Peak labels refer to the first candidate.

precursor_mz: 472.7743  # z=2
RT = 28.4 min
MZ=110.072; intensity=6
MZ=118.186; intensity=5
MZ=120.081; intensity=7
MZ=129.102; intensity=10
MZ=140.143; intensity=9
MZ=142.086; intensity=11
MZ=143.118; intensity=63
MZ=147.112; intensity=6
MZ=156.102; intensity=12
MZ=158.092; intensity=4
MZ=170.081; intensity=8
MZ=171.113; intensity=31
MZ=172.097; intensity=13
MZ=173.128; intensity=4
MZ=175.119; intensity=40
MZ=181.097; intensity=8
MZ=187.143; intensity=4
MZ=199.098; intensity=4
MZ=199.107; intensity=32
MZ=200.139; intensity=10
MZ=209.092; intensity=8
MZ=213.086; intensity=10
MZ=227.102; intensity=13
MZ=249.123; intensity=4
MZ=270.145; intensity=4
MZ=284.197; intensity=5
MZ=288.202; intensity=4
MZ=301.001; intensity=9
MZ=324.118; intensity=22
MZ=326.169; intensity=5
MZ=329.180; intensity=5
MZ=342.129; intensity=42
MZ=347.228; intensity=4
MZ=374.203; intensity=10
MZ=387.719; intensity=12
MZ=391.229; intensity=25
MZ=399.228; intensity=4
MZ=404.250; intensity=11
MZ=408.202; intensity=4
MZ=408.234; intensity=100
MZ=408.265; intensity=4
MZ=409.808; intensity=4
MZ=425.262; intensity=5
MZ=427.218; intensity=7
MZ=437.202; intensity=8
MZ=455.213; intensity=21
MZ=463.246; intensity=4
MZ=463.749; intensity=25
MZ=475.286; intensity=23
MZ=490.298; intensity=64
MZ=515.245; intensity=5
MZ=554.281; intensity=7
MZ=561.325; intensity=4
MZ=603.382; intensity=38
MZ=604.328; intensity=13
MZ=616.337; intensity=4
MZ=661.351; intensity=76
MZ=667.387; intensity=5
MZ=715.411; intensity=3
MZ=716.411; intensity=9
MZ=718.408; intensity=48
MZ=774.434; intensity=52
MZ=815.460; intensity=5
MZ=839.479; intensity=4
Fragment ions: 147.112 = y1 +K, 347.228 = y2 +K(lac), 404.250 = y3 +G, 475.286 = y4 +A, 604.328 = y5 +E, 661.351 = y6 +G, 774.434 = y7 +L, 387.719 = y7++, 171.113 = b2 +GI, 284.197 = b3 +L, 129.102 = y1-H2O, 143.118 = a2, 329.180 = int. AGK(lac)
Likeliest peptide: GILGEAGK(lac)K
Est. probability: 90%
Chemical formula: C41H73N11O14
Calculated mass: 943.5338 Da
Measured neutral mass: 943.534 Da

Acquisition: Sampled organism(s): Frankliniella sp. BIOUG14947-G11. Sample conditions: material: whole insect; extract: anti-lactyllysine immunoaffinity enrichment. Protein cleavage by trypsin. Instrument used: Q Exactive HF. Fragmentation used: HCD.